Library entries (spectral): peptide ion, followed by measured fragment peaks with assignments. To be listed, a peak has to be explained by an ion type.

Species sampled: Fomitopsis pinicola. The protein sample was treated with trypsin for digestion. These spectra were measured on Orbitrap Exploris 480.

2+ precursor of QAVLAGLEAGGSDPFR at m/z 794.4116
1) m/z: 120.0810 Int.: 21.6 imm(F)
2) m/z: 172.1073 Int.: 22.5 a2
3) m/z: 175.1203 Int.: 21.9 y1
4) m/z: 200.1036 Int.: 50.3 b2
5) m/z: 203.0662 Int.: 20.9 internal-SD
6) m/z: 282.1451 Int.: 29.9 b3-NH3
7) m/z: 299.1714 Int.: 72.4 b3
8) m/z: 395.2335 Int.: 16.7 b4-NH3
9) m/z: 402.2172 Int.: 14.0 y3-NH3
10) m/z: 419.2414 Int.: 100.0 y3
11) m/z: 466.2687 Int.: 14.9 b5-NH3
12) m/z: 735.3414 Int.: 32.9 y7
13) m/z: 785.4037 Int.: 25.6 p-H2O++
14) m/z: 806.3842 Int.: 31.2 y8
15) m/z: 935.4269 Int.: 48.1 y9
16) m/z: 1105.5309 Int.: 84.0 y11
17) m/z: 1176.5540 Int.: 79.9 y12
18) m/z: 1289.6525 Int.: 58.1 y13
19) m/z: 1388.7032 Int.: 31.9 y14
ID confidence: 99%

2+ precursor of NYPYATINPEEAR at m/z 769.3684
1) m/z: 136.0759 Int.: 45.7 imm(Y)
2) m/z: 233.1282 Int.: 72.1 internal-YP-CO
3) m/z: 250.1196 Int.: 77.6 a2
4) m/z: 261.1236 Int.: 31.0 internal-YP
5) m/z: 375.1614 Int.: 18.7 b3
6) m/z: 601.2977 Int.: 42.3 y5
7) m/z: 715.3388 Int.: 31.9 y6
8) m/z: 828.4125 Int.: 31.6 y7
9) m/z: 929.4714 Int.: 65.7 y8
10) m/z: 1000.5157 Int.: 70.6 y9
11) m/z: 1163.5613 Int.: 28.7 y10
12) m/z: 1260.6243 Int.: 100.0 y11
ID confidence: 99%

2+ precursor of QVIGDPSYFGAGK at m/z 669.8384
1) m/z: 120.0808 Int.: 5.3 imm(F)
2) m/z: 129.0657 Int.: 10.5 internal-GA
3) m/z: 129.1024 Int.: 11.7 y1-H2O
4) m/z: 136.0758 Int.: 9.5 imm(Y)
5) m/z: 147.1124 Int.: 11.8 y1
6) m/z: 171.1146 Int.: 6.4 internal-IG
7) m/z: 185.0931 Int.: 5.8 internal-PS
8) m/z: 185.1647 Int.: 39.2 internal-VI-CO
9) m/z: 200.1395 Int.: 77.7 a2
10) m/z: 204.1348 Int.: 15.6 y2
11) m/z: 210.1237 Int.: 29.6 b2-H2O
12) m/z: 211.1082 Int.: 7.3 b2-NH3
13) m/z: 213.1608 Int.: 21.9 internal-VI
14) m/z: 228.1341 Int.: 32.0 b2
15) m/z: 275.1731 Int.: 7.5 y3
16) m/z: 286.1410 Int.: 21.9 internal-IGD
17) m/z: 323.2068 Int.: 7.1 b3-H2O
18) m/z: 324.1918 Int.: 5.9 b3-NH3
19) m/z: 332.1944 Int.: 25.0 y4
20) m/z: 341.2165 Int.: 4.6 b3
21) m/z: 413.7099 Int.: 9.9 y8++
22) m/z: 479.2595 Int.: 19.4 y5
23) m/z: 495.2592 Int.: 18.9 b5-H2O
24) m/z: 623.2808 Int.: 5.6 internal-PSYFGA
25) m/z: 642.3263 Int.: 9.4 y6
26) m/z: 660.8339 Int.: 7.6 p-H2O++
27) m/z: 729.3637 Int.: 6.8 y7
28) m/z: 808.4019 Int.: 5.3 y8-H2O
29) m/z: 826.4089 Int.: 100.0 y8
30) m/z: 941.4421 Int.: 8.7 y9
31) m/z: 998.4570 Int.: 34.4 y10
32) m/z: 1111.5477 Int.: 28.4 y11
ID confidence: 99%